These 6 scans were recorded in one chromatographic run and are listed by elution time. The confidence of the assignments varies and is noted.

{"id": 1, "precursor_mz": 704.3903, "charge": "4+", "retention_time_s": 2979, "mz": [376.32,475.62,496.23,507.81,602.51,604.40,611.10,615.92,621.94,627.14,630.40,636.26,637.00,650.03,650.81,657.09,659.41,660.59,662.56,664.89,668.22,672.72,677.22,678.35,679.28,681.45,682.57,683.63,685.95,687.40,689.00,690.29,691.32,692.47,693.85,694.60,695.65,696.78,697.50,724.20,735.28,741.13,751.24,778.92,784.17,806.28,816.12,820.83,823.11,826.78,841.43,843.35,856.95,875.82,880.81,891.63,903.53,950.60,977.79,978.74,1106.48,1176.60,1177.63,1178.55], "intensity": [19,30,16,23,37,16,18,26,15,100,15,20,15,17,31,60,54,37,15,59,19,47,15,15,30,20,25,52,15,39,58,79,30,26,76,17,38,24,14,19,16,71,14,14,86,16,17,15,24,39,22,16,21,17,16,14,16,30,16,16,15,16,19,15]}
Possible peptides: unassigned

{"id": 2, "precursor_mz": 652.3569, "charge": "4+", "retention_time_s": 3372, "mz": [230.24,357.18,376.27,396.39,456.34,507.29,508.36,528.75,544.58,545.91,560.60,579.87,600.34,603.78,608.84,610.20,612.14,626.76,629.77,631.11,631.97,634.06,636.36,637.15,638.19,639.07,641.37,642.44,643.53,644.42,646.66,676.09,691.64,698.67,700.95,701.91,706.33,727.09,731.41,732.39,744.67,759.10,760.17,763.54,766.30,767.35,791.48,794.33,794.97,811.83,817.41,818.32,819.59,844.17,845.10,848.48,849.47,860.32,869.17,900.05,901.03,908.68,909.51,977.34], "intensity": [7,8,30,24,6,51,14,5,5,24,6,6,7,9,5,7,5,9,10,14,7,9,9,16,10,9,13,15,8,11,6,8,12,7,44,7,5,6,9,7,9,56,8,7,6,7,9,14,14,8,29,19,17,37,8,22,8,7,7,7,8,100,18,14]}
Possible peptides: {"[TMT6plex]-LEQMPSK[TMT6plex]EDAVEHFMK[TMT6plex]": "95%"}
Mass error: +5.1 ppm | Taxon: Mus musculus
Peak assignments: 376.27 y(1); 396.39 y(4)(2+); 507.29 y(2); 508.36 y(2) isotope; 545.91 y(7)(2+); 600.34 b(3); 603.78 y(8)(2+); 636.36 y(3)-18; 637.15 b(7)(2+); 700.95 b(14)(3+); 731.41 b(4); 744.67 b(15)(3+); 759.10 b(9)(2+); 791.48 y(4); 794.33 b(10)(2+); 844.17 b(11)(2+); 908.68 b(12)(2+); 977.34 b(13)(2+)

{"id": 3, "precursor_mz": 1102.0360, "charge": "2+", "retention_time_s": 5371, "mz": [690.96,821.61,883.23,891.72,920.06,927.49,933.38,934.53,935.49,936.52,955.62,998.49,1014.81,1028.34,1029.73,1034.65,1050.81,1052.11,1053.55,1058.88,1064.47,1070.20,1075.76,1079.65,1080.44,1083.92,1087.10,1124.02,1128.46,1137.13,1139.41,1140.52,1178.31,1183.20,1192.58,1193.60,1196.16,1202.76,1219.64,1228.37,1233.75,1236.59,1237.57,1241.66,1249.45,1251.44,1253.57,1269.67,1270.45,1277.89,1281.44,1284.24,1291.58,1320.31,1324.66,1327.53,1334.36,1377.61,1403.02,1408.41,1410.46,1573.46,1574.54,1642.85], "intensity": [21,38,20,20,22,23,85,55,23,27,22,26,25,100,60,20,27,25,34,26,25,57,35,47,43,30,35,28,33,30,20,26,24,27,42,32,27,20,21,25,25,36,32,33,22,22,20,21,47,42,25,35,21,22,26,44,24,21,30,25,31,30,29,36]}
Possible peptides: unassigned

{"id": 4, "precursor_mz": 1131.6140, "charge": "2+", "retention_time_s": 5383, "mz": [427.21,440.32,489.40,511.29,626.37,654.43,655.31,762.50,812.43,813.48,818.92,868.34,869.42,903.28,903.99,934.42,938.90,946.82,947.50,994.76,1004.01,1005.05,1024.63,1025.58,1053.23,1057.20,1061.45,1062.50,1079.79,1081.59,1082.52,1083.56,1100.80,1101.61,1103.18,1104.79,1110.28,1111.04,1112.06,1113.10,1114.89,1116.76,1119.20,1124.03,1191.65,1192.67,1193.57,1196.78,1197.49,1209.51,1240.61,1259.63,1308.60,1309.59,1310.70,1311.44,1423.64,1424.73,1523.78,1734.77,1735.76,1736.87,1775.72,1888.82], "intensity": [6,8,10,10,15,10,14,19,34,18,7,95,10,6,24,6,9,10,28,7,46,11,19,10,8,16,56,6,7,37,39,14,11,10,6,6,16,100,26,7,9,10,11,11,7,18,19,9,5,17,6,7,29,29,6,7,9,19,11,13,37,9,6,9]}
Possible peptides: unknown

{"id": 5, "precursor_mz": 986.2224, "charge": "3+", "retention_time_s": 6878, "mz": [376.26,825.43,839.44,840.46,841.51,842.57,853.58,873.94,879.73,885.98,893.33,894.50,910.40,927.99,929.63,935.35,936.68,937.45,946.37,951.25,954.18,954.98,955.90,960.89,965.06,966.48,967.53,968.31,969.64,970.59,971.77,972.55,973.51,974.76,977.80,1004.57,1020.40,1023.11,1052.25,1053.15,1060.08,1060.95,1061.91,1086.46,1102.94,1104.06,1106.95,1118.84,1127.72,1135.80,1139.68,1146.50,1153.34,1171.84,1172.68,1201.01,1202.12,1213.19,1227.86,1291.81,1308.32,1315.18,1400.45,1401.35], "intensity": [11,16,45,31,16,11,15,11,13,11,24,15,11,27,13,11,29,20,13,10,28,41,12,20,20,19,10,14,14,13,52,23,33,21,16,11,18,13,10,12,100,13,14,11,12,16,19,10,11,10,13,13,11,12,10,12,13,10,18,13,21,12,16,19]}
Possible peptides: unknown

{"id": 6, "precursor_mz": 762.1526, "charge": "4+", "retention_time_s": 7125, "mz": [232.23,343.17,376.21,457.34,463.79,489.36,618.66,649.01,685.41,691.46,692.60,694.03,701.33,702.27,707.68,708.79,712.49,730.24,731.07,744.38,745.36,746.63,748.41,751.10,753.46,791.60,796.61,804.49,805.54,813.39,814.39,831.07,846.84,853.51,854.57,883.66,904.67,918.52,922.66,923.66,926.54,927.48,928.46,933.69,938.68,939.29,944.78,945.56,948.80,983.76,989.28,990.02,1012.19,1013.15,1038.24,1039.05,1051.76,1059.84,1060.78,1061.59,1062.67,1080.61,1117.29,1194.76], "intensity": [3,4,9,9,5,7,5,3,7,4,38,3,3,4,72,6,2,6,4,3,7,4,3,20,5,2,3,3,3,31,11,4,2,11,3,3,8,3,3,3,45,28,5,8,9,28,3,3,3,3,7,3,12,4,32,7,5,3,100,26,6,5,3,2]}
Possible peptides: unidentified

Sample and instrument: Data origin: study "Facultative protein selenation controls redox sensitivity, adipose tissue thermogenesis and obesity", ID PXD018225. Sample species: Mus musculus. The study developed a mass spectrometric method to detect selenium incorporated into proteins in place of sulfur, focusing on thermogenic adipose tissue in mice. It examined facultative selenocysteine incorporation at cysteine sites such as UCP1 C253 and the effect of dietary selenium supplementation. enzyme=trypsin. For these measurements the instrument was LTQ Orbitrap Velos and fragmentation was done by CID. Low-resolution MS/MS; allow 0.5 m/z on fragment masses.